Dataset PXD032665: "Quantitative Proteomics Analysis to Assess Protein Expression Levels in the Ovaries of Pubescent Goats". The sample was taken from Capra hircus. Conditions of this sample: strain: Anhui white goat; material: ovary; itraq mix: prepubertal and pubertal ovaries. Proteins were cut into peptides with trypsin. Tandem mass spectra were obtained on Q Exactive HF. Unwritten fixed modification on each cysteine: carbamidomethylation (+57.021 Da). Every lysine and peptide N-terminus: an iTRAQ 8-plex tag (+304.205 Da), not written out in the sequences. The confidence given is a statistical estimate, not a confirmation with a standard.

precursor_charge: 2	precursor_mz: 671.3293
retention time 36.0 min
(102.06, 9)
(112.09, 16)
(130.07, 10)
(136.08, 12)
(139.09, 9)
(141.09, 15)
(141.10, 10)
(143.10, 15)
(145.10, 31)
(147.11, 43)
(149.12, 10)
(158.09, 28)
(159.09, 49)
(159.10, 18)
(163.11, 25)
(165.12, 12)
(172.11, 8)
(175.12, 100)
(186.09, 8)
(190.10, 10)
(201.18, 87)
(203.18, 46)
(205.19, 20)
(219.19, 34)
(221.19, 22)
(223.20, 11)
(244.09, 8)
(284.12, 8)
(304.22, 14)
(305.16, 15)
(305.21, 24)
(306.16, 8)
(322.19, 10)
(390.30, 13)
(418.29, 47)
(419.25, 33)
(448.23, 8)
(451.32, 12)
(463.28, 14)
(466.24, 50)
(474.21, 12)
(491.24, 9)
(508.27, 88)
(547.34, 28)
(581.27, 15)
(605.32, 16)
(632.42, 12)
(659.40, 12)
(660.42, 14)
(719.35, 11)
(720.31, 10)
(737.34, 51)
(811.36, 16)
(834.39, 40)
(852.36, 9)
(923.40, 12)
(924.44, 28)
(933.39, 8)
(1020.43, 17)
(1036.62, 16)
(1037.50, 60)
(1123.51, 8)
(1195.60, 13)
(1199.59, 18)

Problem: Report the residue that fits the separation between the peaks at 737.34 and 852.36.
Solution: The match is aspartate (D): gap 115.02, residue mass 115.03.

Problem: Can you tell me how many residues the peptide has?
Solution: The peptide is 8 residues long.

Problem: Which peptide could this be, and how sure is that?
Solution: NADNDWFR
Chance of being right: 99%

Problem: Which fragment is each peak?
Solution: 112.09: immonium R-17 | 158.09: y1-17 | 159.09: immonium W | 175.12: y1 | 305.16: y2-17 | 322.19: y2 | 491.24: y3-17 | 508.27: y3 | 605.32: b3 | 720.31: y5-17 | 737.34: y5 | 834.39: b5 | 852.36: y6 | 923.40: y7

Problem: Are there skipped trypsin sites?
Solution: Zero.